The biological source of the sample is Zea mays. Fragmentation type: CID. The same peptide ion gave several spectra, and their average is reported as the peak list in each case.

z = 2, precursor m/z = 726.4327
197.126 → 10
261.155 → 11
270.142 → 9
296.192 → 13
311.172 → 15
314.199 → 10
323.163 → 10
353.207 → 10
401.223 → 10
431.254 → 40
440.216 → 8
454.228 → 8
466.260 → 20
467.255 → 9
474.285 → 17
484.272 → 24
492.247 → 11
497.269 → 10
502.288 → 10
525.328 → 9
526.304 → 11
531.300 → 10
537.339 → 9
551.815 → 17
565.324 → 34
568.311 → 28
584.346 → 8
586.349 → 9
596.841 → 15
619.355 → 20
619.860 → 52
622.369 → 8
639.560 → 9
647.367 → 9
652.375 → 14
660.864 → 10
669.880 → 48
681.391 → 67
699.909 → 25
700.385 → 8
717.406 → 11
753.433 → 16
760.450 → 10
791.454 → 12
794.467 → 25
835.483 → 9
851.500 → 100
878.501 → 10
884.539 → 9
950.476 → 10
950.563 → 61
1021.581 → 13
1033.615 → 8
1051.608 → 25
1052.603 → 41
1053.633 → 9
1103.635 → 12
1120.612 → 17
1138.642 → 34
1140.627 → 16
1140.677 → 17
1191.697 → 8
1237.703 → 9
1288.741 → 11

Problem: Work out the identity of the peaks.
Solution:
197.126  b2-H2O
261.155  y2
296.192  b3-H2O
314.199  b3
401.223  b4
431.254  y4
474.285  a5
484.272  b5-H2O
502.288  b5
526.304  y10(2+)
568.311  y5
619.355  y12(2+)
660.864  y13-H2O(2+)
669.880  y13(2+)
681.391  y6
717.406  p-H2O(2+)
753.433  b8-H2O
794.467  y7
851.500  y8
884.539  b9
950.563  y9
1021.581  b10
1033.615  y10-H2O
1051.608  y10
1120.612  y11-H2O
1138.642  y11
1191.697  b12
1237.703  y12

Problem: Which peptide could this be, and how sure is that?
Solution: ITVSTVGIIHGINK
Estimated probability: 99%

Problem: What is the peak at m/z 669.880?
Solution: The peak at m/z 669.880 is assigned to y13(2+), which represents the last 13 residues (TVSTVGIIHGINK), charge 2+.